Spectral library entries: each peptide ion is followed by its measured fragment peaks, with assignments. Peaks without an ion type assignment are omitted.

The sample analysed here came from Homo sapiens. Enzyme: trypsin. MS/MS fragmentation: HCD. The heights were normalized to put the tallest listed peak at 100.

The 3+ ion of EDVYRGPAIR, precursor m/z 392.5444
* 102.055	7 a1
* 112.087	4 Imm-R-NH3
* 127.087	4 int. GP-CO
* 136.076	32 Imm-Y
* 141.102	4 int. PA-CO
* 155.082	4 int. GP
* 158.092	6 y1-NH3
* 169.097	2 int. PA
* 175.119	27 y1
* 217.082	2 a2
* 226.119	3 int. GPA
* 227.066	7 b2-H2O
* 228.650	4 y4^2+
* 245.077	2 b2
* 271.175	2 y2-NH3
* 288.203	6 y2
* 320.173	5 int. YR
* 326.698	4 y6-NH3^2+
* 335.211	38 y6^2+
* 359.240	11 y3
* 408.231	5 y7-NH3^2+
* 416.743	100 y7^2+
* 456.295	7 y4
* 466.278	35 y8^2+
* 513.315	15 y5
* 523.791	15 y9^2+
* 702.323	4 b6-H2O
* 815.454	2 y7-NH3
Reliability: firm

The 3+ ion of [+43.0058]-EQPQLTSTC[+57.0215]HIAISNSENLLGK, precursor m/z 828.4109
* 145.061	7 a1
* 147.113	3 y1
* 173.055	23 b1
* 198.123	5 int. QP-CO
* 201.123	6 int. IS
* 204.134	15 y2
* 226.118	31 int. QP
* 273.119	5 a2
* 284.086	5 b2-NH3
* 301.113	15 b2
* 317.217	13 y3
* 339.202	12 int. PQL
* 430.302	5 y4
* 440.249	6 int. PQLT
* 544.347	3 y5
* 728.375	33 y20^3+
* 760.419	8 y7
* 805.395	3 b14^2+
* 820.400	3 y15-NH3^2+
* 872.435	12 y16^2+
* 874.462	13 y8
* 914.453	3 y17-NH3^2+
* 922.960	31 y17^2+
* 944.468	5 y9-NH3
* 961.492	37 y9
* 979.505	26 y18^2+
* 1034.536	4 y19-H2O^2+
* 1035.028	6 y19-NH3^2+
* 1043.544	11 y19^2+
* 1074.573	26 y10
* 1083.051	5 y20-H2O^2+
* 1083.553	12 y20-NH3^2+
* 1092.059	100 y20^2+
* 1145.615	40 y11
* 1258.703	11 y12
* 1395.764	7 y13
* 1555.794	3 y14
Reliability: firm

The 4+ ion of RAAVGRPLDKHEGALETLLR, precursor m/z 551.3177
* 102.055	19 Imm-E
* 110.072	78 Imm-H
* 112.087	10 Imm-R-NH3
* 157.108	9 y1-H2O
* 158.092	11 y1-NH3
* 175.119	61 y1
* 271.176	11 y2-NH3
* 288.202	15 y2
* 306.190	31 b6^2+
* 326.170	10 int. PLD
* 398.251	8 b4
* 401.285	8 y3
* 444.253	7 b12^3+
* 455.274	10 b5
* 460.260	13 b9-NH3^2+
* 463.256	7 b13^3+
* 468.772	100 b9^2+
* 486.934	21 b14^3+
* 502.335	45 y4
* 524.634	8 b15^3+
* 532.820	24 b10^2+
* 569.813	8 y10^2+
* 592.342	9 b11-H2O^2+
* 594.348	12 b6-NH3
* 613.366	12 y5-H2O
* 631.377	53 y5
* 729.900	9 b14^2+
* 744.460	34 y6
* 815.507	14 y7
* 872.519	58 y8
* 1001.563	32 y9
Reliability: firm